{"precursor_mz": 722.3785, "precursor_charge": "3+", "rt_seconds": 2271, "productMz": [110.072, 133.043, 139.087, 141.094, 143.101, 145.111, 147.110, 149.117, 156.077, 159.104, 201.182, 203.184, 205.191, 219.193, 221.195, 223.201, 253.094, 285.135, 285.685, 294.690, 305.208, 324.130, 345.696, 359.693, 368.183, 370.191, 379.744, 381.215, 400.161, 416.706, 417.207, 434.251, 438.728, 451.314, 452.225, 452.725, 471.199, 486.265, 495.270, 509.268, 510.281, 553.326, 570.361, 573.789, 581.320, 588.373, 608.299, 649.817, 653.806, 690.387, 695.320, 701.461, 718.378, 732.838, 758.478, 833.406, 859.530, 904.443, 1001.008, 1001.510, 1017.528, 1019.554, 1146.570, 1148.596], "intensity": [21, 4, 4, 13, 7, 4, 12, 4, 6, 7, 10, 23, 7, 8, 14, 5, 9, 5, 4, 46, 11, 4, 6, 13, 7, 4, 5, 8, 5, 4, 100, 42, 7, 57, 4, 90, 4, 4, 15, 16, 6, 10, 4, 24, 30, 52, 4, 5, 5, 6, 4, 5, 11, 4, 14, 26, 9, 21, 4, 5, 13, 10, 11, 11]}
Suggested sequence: [iTRAQ8plex]-EFHDAIEC[Carbamidomethyl]TGIHK[iTRAQ8plex] [0.99]
PTMs: an iTRAQ 8-plex tag on the N-terminus, carbamidomethylation on C8 and an iTRAQ 8-plex tag on K13
Molecular formula: C81[13C]14H149N25[15N]2O28S
Monoisotopic mass: 2164.1196 Da
Bonds covered: 12 of 12
Precursor neutral mass: 2164.114 Da
Order not fixed by the main ion series: none
Peaks accounted for:
- y1+ +K[iTRAQ8plex], 451.314
- y2+ +H, 588.373
- y2++, 294.690
- y3+ +I, 701.461
- y4+ +G, 758.478
- y4++, 379.744
- y5+ +T, 859.530
- y6+ +C[Carbamidomethyl], 1019.554
- y6++, 510.281
- y7+ +E, 1148.596
- b1+ +[iTRAQ8plex]-E, 434.251
- b2+ +F, 581.320
- b3+ +H, 718.378
- b3++, 359.693
- b4+ +D, 833.406
- b4++, 417.207
- b5+ +A, 904.443
- b5++, 452.725
- b6+ +I, 1017.528
- b6++, 509.268
- b7+ +E, 1146.570
- b7++, 573.789
- b8++ +C[Carbamidomethyl], 653.806
- b10++ +TG, 732.838
- y2-H2O+, 570.361
- b9-H2O++, 695.320
- a2+, 553.326
- a3+, 690.387
- int. HD, 253.094
- int. FH, 285.135
- int. HDA, 324.130
- int. FHD, 400.161
- int. FHDA, 471.199
- imm H, 110.072
- imm C(cam), 133.043

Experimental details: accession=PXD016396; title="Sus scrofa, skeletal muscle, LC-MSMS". Species sampled: Sus scrofa domesticus. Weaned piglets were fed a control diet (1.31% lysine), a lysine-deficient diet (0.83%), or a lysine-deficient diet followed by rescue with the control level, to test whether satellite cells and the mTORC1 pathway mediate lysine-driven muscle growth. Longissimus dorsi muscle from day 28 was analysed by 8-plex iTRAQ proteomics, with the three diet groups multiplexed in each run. Recorded for this sample: run type: fraction series; strain: Duroc x Landrace x Large White crossbred; material: longissimus dorsi skeletal muscle; multiplexed diets: control (1.31% lysine), lysine deficiency (0.83% lysine), lysine rescue, pooled reference; fraction: 10. Protease used: trypsin. Note that the data were acquired on Orbitrap Fusion with HCD fragmentation.